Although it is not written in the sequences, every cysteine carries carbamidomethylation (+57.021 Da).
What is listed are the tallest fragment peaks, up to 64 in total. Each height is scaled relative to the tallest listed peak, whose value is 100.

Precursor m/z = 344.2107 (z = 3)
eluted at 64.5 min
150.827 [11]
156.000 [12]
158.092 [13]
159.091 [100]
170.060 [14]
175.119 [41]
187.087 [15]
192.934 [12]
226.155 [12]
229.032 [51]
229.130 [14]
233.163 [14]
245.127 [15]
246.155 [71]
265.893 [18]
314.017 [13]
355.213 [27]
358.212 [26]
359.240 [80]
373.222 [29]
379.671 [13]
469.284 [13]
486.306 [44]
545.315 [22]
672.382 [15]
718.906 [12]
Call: KPFLWLAR, probability 99%
PTMs: none
Elemental formula: C52H79N13O9
Calculated mass: 1029.6124 Da
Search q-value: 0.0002
From protein: GTP-binding nuclear protein Ran (RAN, P62826)
Protein's organism: Homo sapiens
Annotation:
150.827 [11] ?
156.000 [12] ?
158.092 [13] y1-NH3
159.091 [100] immonium W
170.060 [14] ?
175.119 [41] y1
187.087 [15] ?
192.934 [12] ?
226.155 [12] b2
229.032 [51] ?
229.130 [14] y2-NH3
233.163 [14] ?
245.127 [15] internal PF
246.155 [71] y2
265.893 [18] ?
314.017 [13] ?
355.213 [27] b3-H2O
358.212 [26] internal PFL
359.240 [80] y3
373.222 [29] b3
379.671 [13] ?
469.284 [13] b4-NH3
486.306 [44] b4
545.315 [22] y4
672.382 [15] b5
718.906 [12] ?

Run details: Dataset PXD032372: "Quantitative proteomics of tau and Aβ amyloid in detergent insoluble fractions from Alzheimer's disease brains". The biological material was derived from Homo sapiens. Digestion protease: Lys-N. Instrument = Orbitrap Eclipse; fragmentation = HCD.